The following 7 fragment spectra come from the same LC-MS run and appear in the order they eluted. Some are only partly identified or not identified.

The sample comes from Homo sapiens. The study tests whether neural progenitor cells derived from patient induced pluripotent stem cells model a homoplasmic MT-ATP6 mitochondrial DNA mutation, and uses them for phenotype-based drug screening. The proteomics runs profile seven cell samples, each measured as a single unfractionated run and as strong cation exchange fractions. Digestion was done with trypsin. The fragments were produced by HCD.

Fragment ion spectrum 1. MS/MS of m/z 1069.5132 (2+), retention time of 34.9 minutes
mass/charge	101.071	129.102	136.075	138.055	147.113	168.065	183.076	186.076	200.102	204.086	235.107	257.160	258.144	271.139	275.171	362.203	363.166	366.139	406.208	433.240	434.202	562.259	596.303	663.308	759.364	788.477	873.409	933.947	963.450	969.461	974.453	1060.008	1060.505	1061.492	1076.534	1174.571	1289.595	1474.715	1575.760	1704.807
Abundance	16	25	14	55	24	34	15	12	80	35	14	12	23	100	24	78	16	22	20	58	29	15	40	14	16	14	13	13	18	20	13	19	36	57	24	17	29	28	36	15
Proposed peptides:
- AQAYQTGKDISTNYYASQK selected as M+1 [0.90]
Backbone bonds with an ion: 16 of 18
From protein: Endoplasmin (HSP90B1, P14625)
Annotation: 147.113 = y1 +K | 275.171 = y2 +Q | 362.203 = y3 +S | 433.240 = y4 +A | 596.303 = y5 +Y | 759.364 = y6 +Y | 873.409 = y7 +N | 974.453 = y8 +T | 1061.492 = y9 +S | 1174.571 = y10 +I | 1289.595 = y11 +D | 1474.715 = y13 +GK | 1575.760 = y14 +T | 933.947 = y16^2+ +YQ | 969.461 = y17^2+ +A | 200.102 = b2 +AQ | 271.139 = b3 +A | 434.202 = b4 +Y | 562.259 = b5 +Q | 663.308 = b6 +T | 963.450 = b9 +GKD | 1076.534 = b10 +I | 129.102 = y1-18 | 257.160 = y2-18 | 258.144 = y2-17 | 183.076 = b2-17 | 406.208 = a4 | 1060.008 = precursor-18^2+ | 1060.505 = precursor-17^2+ | 235.107 = int(AY) | 363.166 = int(QAY) | 101.071 = immonium Q | 136.075 = immonium Y

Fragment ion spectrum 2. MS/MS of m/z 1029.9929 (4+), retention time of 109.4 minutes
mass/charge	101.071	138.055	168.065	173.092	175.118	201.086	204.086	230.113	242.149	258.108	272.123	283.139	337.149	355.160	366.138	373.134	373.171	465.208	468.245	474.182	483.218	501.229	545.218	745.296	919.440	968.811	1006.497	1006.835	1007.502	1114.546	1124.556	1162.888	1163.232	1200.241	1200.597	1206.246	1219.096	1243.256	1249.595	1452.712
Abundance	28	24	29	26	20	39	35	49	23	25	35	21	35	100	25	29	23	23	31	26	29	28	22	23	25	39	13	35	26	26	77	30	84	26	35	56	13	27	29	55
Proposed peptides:
- EAATQEDPEQLPELEAHGVSESEGEERPVAEEEILLR selected as M+1 [0.80]
- EAATQEDPEQ(deam)LPELEAHGVSESEGEERPVAEEEILLR [0.10]
From protein: U3 small nucleolar RNA-associated protein 14 homolog A (UTP14A, Q9BVJ6)
Annotation (first sequence): 175.118 = y1 +R | 1114.546 = y20^2+ | 1452.712 = y26^2+ | 968.811 = y26^3+ | 1006.497 = y27^3+ +L | 1124.556 = y30^3+ +PEQ | 1162.888 = y31^3+ +D | 201.086 = b2 +EA | 272.123 = b3 +A | 373.171 = b4 +T | 501.229 = b5 +Q | 745.296 = b7 +ED | 355.160 = b4-18 | 483.218 = b5-18 | 173.092 = a2 | 230.113 = int(TQ) | 242.149 = int(QL) | 258.108 = int(QE) | 373.134 = int(QED) | 468.245 = int(PEQL) | 474.182 = int(TQED) | 101.071 = immonium Q | 1006.835 = y27^3+ iso1 | 1163.232 = y31^3+ iso1

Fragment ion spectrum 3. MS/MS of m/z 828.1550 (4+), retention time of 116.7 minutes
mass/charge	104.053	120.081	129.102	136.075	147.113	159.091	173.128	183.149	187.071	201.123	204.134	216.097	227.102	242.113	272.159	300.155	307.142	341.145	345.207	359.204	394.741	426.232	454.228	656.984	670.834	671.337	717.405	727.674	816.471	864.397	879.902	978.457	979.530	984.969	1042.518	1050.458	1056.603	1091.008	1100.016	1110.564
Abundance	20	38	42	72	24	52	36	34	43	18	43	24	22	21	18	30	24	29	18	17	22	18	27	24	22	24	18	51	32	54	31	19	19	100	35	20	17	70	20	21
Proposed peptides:
- KRGFEVVYMTEPIDEYC(cam)VQQLKEFDGK selected as M+1 [0.90]
Backbone bonds with an ion: 8 of 26
From protein: Heat shock protein HSP 90-beta (HSP90AB1, P08238)
Annotation: 147.113 = y1 +K | 204.134 = y2 +G | 879.902 = y14^2+ | 984.969 = y16^2+ +PI | 656.984 = y16^3+ | 1100.016 = y18^2+ +TE | 717.405 = b6 | 359.204 = b6^2+ | 816.471 = b7 +V | 979.530 = b8 +Y | 1110.564 = b9 +M | 670.834 = b11^2+ +TE | 129.102 = y1-18 | 1091.008 = y18-18^2+ | 227.102 = int(EP) | 104.053 = immonium M | 120.081 = immonium F | 136.075 = immonium Y | 671.337 = b11^2+ iso1

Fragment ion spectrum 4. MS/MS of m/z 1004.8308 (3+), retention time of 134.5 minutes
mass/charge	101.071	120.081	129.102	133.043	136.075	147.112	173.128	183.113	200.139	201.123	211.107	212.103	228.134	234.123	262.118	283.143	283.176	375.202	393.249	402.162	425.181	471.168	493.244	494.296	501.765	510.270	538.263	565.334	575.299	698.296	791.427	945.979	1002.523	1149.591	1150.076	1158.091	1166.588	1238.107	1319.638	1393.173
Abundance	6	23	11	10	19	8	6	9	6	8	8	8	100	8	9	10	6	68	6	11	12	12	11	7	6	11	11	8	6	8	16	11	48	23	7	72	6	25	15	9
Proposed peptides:
- INFYC(cam)PGSALGRNEGNIFPNPEATFVK [0.90]
Backbone bonds with an ion: 11 of 26
From protein: FACT complex subunit SPT16 (SUPT16H, Q9Y5B9)
Annotation: 147.112 = y1 +K | 393.249 = y3 +FV | 494.296 = y4 +T | 565.334 = y5 +A | 791.427 = y7 +PE | 1002.523 = y9 +PN | 501.765 = y9^2+ | 1149.591 = y10 +F | 575.299 = y10^2+ | 1158.091 = y22^2+ | 1238.107 = y23^2+ +C(cam) | 1319.638 = y24^2+ +Y | 1393.173 = y25^2+ +F | 228.134 = b2 +IN | 375.202 = b3 +F | 538.263 = b4 +Y | 698.296 = b5 +C(cam) | 129.102 = y1-18 | 211.107 = b2-17 | 200.139 = a2 | 510.270 = a4 | 212.103 = int(PN) | 234.123 = int(NF-28) | 262.118 = int(NF) | 425.181 = int(NFY) | 471.168 = int(FYC(cam)) | 120.081 = immonium F | 133.043 = immonium C(cam) | 136.075 = immonium Y

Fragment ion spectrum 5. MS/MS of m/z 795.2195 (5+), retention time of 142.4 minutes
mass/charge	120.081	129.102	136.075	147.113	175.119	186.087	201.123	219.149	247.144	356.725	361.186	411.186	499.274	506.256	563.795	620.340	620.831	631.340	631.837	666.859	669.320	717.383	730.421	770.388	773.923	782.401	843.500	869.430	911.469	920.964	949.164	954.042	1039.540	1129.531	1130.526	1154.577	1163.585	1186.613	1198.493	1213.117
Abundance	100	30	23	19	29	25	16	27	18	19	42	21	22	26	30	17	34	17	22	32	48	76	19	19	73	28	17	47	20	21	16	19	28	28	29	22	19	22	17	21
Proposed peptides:
- KRLDQVEQELNELRETEGGTVLTATTSELEAINKR selected as M+1 [0.90]
Backbone bonds with an ion: 11 of 34
From protein: Structural maintenance of chromosomes protein 3 (SMC3, Q9UQE7)
Annotation: 175.119 = y1 +R | 730.421 = y6 | 843.500 = y7 +L | 631.340 = y11^2+ | 666.859 = y12^2+ +A | 717.383 = y13^2+ +T | 773.923 = y14^2+ +L | 911.469 = y25^3+ | 949.164 = y26^3+ +L | 499.274 = b8^2+ | 563.795 = b9^2+ +E | 620.340 = b10^2+ +L | 1163.585 = b20^2+ | 1213.117 = b21^2+ +V | 1154.577 = b20-18^2+ | 631.837 = y11^2+ iso1

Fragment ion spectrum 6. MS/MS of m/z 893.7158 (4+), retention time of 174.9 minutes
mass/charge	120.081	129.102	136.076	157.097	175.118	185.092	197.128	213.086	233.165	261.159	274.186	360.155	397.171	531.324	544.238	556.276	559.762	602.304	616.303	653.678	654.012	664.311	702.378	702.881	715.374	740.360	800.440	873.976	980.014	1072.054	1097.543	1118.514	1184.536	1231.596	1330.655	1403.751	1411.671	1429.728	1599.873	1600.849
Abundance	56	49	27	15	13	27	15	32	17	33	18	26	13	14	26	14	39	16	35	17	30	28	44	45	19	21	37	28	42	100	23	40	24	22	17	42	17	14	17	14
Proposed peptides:
- DFC(cam)KIPLDELVVPSPDFPVPSPYLLSDKEVR [0.90]
Backbone bonds with an ion: 11 of 30
From protein: BEN domain-containing protein 3 (BEND3, Q5T5X7)
Annotation: 175.118 = y1 +R | 274.186 = y2 +V | 531.324 = y4 +KE | 1403.751 = y12 | 702.378 = y12^2+ | 1599.873 = y14 +PV | 800.440 = y14^2+ | 873.976 = y15^2+ +F | 980.014 = y17^2+ +PD | 653.678 = y17^3+ | 1072.054 = y19^2+ +PS | 664.311 = b5 | 1118.514 = b9 | 559.762 = b9^2+ | 1231.596 = b10 +L | 616.303 = b10^2+ | 1429.728 = b12 +VV | 715.374 = b12^2+ | 157.097 = int(PS-28) | 185.092 = int(PS) | 197.128 = int(VP) | 213.086 = int(PD) | 360.155 = int(PDF) | 397.171 = int(PSPD) | 544.238 = int(PSPDF) | 556.276 = int(PDFPV) | 120.081 = immonium F | 136.076 = immonium Y | 654.012 = y17^3+ iso1 | 702.881 = y12^2+ iso1

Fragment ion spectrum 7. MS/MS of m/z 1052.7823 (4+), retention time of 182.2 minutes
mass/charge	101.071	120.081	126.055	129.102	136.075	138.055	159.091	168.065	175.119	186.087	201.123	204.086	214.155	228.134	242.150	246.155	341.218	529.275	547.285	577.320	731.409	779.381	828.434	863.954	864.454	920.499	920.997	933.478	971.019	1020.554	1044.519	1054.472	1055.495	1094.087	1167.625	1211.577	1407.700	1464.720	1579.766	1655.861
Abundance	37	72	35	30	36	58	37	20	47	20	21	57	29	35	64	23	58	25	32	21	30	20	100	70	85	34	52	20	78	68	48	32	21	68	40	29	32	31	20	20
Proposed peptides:
- FTGAGILAMANAGPDTNGSQFFVTLAPTQWLDGKHTIFGR [0.90]
Backbone bonds with an ion: 11 of 39
From protein: Peptidyl-prolyl cis-trans isomerase-like 1 (PPIL1, Q9Y3C6)
Annotation: 175.119 = y1 +R | 1655.861 = y14 | 828.434 = y14^2+ | 863.954 = y15^2+ +A | 920.499 = y16^2+ +L | 971.019 = y17^2+ +T | 1020.554 = y18^2+ +V | 1094.087 = y19^2+ +F | 1167.625 = y20^2+ +F | 547.285 = b6 | 731.409 = b8 +LA | 933.478 = b10 +MA | 529.275 = b6-18 | 186.087 = int(AN) | 201.123 = int(VT) | 242.150 = int(AGI) | 101.071 = immonium Q | 120.081 = immonium F | 159.091 = immonium W | 864.454 = y15^2+ iso1 | 920.997 = y16^2+ iso1